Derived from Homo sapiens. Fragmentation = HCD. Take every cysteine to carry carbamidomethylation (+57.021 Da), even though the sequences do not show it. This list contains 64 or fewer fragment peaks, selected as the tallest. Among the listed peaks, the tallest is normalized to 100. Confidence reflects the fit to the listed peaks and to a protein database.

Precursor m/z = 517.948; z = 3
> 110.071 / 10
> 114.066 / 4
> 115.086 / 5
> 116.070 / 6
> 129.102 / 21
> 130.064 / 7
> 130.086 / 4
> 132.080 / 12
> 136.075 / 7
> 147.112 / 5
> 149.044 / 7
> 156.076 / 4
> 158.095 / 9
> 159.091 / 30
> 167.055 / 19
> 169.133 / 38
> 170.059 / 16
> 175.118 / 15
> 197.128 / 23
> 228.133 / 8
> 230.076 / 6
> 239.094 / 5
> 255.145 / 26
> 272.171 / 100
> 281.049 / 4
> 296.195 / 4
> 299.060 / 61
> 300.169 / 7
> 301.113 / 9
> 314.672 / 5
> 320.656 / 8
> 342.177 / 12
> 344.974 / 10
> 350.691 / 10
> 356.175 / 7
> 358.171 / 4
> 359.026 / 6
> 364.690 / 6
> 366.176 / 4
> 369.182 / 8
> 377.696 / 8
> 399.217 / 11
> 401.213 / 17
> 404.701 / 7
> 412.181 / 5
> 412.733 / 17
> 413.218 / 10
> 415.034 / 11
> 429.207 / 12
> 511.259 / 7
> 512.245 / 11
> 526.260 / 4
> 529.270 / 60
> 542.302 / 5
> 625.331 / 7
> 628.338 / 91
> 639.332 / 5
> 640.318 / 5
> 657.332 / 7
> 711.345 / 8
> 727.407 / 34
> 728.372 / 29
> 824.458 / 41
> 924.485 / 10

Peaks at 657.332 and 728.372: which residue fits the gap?
The spacing comes out at 71.040. That corresponds to alanine (A), residue mass 71.037.

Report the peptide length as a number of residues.
The peptide has 13 residues.

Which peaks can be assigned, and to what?
272.171 -> y2; 628.338 -> y5; 529.270 -> y4; 824.458 -> y7; 169.133 -> int PV-28; 727.407 -> y6; 159.091 -> W immonium; 728.372 -> b6; 255.145 -> y2-17; 197.128 -> int PV; 412.733 -> y7(2+); 401.213 -> y3; 175.118 -> y1; 429.207 -> int KNDA; 512.245 -> y4-17; 413.218 -> b7(2+); 924.485 -> b8; 301.113 -> int NDA; 711.345 -> b6-17; 228.133 -> int VQ; 320.656 -> b5-17(2+); 657.332 -> b5; 511.259 -> y4-18; 404.701 -> b7-17(2+); 356.175 -> b6-17(2+); 300.169 -> b2; 230.076 -> int ND; 364.690 -> b6(2+); 542.302 -> b4; 314.672 -> y5(2+); 296.195 -> int PVV; 358.171 -> int KND

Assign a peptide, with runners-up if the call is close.
* WLKNDAPVVQEPR 0.99